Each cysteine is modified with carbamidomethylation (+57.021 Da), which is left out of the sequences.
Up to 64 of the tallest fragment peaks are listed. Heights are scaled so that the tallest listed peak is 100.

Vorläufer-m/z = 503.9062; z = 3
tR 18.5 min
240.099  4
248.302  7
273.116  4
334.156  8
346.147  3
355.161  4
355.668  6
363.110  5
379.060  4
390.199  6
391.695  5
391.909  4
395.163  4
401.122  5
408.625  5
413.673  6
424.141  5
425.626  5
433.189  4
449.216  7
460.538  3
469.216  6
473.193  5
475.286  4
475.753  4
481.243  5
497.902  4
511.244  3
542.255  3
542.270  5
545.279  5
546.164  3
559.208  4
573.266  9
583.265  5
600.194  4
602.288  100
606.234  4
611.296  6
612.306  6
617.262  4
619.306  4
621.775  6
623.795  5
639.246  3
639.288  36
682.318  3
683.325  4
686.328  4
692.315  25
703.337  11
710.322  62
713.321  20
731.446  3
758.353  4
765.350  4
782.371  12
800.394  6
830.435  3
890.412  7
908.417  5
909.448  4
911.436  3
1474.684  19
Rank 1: HPEAGFAPTPGSADR
Certainty: high
Molecular formula: C65H96N20O22 | Monoisotopic mass: 1508.7008 Da | Source protein: Glutathione S-transferase (CCNA_01602, A0A0H3C8D0) | Protein positions: 77-91 | Neutral mass: 1508.697 Da | Residues the ladder does not order: H1-F6, P10-R15
Interpreted peaks:
m/z 273.116: y2-NH3
m/z 346.147: b3-H2O
m/z 355.161: internal PEAG
m/z 355.668: b7 2+
m/z 391.695: y8-H2O 2+
m/z 497.902: precursor-H2O 3+
m/z 573.266: internal PEAGFA
m/z 602.288: y6
m/z 611.296: a6
m/z 639.288: b6
m/z 692.315: b7-H2O
m/z 703.337: y7
m/z 710.322: b7
m/z 782.371: y8-H2O
m/z 800.394: y8
m/z 890.412: b9-H2O
m/z 908.417: b9

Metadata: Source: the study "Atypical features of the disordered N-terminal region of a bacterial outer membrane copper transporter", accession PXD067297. The sample comes from Caulobacter vibrioides NA1000. Recorded for this sample: strain: NA1000; medium: PYE. The protease used was trypsin. What were the spectra measured on? timsTOF Pro.